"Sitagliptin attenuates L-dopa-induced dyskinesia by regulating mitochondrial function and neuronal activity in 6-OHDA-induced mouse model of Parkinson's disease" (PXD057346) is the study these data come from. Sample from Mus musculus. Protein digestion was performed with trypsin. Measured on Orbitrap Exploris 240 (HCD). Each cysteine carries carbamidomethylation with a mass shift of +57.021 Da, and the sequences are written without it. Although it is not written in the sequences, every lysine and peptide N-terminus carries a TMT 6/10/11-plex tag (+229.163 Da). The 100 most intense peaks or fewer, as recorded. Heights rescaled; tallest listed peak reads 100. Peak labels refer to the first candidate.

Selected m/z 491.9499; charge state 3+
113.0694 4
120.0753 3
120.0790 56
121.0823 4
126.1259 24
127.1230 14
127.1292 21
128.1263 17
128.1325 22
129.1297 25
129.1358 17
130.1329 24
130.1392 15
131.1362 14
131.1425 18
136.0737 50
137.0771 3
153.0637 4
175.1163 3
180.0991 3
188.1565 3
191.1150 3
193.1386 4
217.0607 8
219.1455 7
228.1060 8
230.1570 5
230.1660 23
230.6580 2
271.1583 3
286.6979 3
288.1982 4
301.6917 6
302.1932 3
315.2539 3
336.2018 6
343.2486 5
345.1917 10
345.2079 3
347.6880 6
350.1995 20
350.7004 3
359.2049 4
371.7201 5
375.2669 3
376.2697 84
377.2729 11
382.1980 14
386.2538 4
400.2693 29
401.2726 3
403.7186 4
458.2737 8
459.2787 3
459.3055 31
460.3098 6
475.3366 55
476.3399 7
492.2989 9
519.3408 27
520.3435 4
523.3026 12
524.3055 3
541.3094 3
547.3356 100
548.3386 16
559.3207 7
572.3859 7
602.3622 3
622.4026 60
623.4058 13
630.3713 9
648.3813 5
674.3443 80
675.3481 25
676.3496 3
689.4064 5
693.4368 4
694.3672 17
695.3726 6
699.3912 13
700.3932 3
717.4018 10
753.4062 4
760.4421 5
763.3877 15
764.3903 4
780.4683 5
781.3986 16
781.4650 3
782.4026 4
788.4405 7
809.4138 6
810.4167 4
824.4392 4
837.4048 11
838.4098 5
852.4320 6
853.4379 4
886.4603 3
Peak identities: 120.0790 F immonium, 121.0823 F immonium isotope, 126.1259 reporter, 127.1230 reporter, 127.1292 reporter, 128.1263 reporter, 128.1325 reporter, 129.1297 reporter, 129.1358 reporter, 130.1329 reporter, 130.1392 reporter, 131.1362 reporter, 131.1425 reporter, 230.1660 tag ion, 315.2539 a1, 343.2486 b1, 376.2697 y1, 377.2729 y1 isotope, 400.2693 b2, 401.2726 b2 isotope, 475.3366 y2, 476.3399 y2 isotope, 519.3408 a3, 520.3435 a3 isotope, 547.3356 b3, 548.3386 b3 isotope, 622.4026 y3, 623.4058 y3 isotope, 630.3713 b4-CH4SO, 693.4368 y4, 694.3672 b4, 695.3726 b4 isotope, 717.4018 b5-CH4SO, 753.4062 a5, 763.3877 b5-H2O, 764.3903 b5-H2O isotope, 780.4683 y5, 781.3986 b5, 781.4650 y5 isotope, 782.4026 b5 isotope, 788.4405 b6-CH4SO, 824.4392 a6, 852.4320 b6, 853.4379 b6 isotope
Sequence: LGFM(+15.99)SAFVK
Chance of being right: 99%
Mods: oxidation on M4 | Chemical formula: C64[13C]8H114N12[15N]2O16S | Calculated mass: 1472.8467 Da | Mass error: -12.8 ppm | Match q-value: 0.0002 | From protein: Dihydrolipoyllysine-residue succinyltransferase component of 2-oxoglutarate dehydrogenase complex, mitochondrial (Dlst, Q9D2G2) | Residues: 279-287 | Species: Mus musculus | Residues whose order the peaks leave open: none